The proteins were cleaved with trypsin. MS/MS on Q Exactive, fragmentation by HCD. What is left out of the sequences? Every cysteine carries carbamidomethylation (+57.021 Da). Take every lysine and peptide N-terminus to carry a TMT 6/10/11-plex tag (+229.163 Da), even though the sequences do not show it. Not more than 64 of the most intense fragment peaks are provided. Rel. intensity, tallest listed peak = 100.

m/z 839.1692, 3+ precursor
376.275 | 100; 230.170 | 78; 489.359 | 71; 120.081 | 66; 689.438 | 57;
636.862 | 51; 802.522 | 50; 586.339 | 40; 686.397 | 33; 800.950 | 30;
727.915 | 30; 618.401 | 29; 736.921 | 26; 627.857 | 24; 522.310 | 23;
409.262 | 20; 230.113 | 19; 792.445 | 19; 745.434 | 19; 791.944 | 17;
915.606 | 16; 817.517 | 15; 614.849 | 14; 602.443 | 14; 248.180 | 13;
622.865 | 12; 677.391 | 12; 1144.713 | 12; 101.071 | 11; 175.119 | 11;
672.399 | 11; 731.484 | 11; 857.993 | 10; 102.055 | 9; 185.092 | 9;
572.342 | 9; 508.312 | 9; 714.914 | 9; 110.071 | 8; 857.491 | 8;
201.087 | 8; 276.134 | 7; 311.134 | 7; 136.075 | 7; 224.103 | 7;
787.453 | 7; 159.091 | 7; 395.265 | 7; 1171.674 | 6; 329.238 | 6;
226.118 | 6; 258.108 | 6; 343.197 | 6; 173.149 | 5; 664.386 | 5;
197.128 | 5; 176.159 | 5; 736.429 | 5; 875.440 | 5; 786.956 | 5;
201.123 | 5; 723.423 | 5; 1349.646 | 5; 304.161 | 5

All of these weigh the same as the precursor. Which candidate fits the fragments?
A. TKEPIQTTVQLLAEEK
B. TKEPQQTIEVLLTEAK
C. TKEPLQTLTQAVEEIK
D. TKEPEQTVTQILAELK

The answer is D, TKEPEQTVTQILAELK.

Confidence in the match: very strong
Assignments: 376.275 y1 | 489.359 y2 | 618.401 y3 | 689.438 y4 | 802.522 y5 | 915.606 y6 | 1144.713 y8 | 817.517 b3 | 409.262 b3^2+ | 522.310 b5^2+ | 1171.674 b6 | 586.339 b6^2+ | 636.862 b7^2+ | 686.397 b8^2+ | 736.921 b9^2+ | 800.950 b10^2+ | 857.491 b11^2+ | 627.857 b7-H2O^2+ | 677.391 b8-H2O^2+ | 727.915 b9-H2O^2+ | 791.944 b10-H2O^2+ | 201.087 internal AE | 201.123 internal TV | 230.113 internal QT | 258.108 internal EQ | 343.197 internal TQI | 101.071 imm Q | 102.055 imm E | 230.170 tag ion | 792.445 b10-H2O^2+ isotope | 857.993 b11^2+ isotope